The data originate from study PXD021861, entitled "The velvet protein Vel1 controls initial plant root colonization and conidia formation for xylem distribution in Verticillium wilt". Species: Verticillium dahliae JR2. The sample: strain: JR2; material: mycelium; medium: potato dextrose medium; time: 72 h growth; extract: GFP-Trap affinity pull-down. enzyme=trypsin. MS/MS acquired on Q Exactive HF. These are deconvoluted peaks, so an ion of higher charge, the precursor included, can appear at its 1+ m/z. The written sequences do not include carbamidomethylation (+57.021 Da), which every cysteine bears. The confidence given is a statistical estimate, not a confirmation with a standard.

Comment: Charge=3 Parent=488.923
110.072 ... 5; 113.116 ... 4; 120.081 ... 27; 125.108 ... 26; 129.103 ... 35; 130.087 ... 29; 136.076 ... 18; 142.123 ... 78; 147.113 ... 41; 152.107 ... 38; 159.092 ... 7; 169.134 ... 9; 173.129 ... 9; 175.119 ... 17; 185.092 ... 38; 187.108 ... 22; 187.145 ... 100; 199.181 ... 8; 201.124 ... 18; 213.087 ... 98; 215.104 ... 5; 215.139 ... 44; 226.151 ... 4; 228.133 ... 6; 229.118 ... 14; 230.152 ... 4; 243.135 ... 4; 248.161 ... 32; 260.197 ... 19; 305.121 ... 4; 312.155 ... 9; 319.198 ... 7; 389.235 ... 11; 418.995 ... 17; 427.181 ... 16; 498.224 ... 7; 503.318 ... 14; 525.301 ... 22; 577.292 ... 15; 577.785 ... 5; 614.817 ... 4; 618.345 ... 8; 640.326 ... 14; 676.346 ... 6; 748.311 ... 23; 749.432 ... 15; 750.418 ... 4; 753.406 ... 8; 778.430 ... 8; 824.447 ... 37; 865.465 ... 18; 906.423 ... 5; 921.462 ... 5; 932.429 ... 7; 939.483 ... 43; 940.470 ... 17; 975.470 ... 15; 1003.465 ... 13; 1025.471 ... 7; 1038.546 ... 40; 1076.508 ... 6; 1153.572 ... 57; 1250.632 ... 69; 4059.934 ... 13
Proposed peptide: LTPDVDALDIAATK + a sodium ion in place of a proton (+21.982 Da) (site open) (prob. 90%)
Observed mass: 1463.747 Da
Peak labels: 129.103 y1-H2O | 130.087 y1-NH3 | 147.113 y1 | 185.092 int. PD-CO | 187.108 y4-NH3 2+ | 187.145 a2 | 213.087 int. PD | 215.104 int. DV | 215.139 b2 | 230.152 y2-H2O | 248.161 y2 | 312.155 y6-NH3 2+ | 319.198 y3 | 427.181 int. PDVD | 498.224 int. PDVDA | 503.318 y5 | 577.292 y11 2+ | 640.326 y6 | 676.346 y13 2+ | 753.406 y7 | 824.447 y8 | 921.462 y9-H2O | 939.483 y9 | 1038.546 y10 | 1153.572 y11 | 1250.632 y12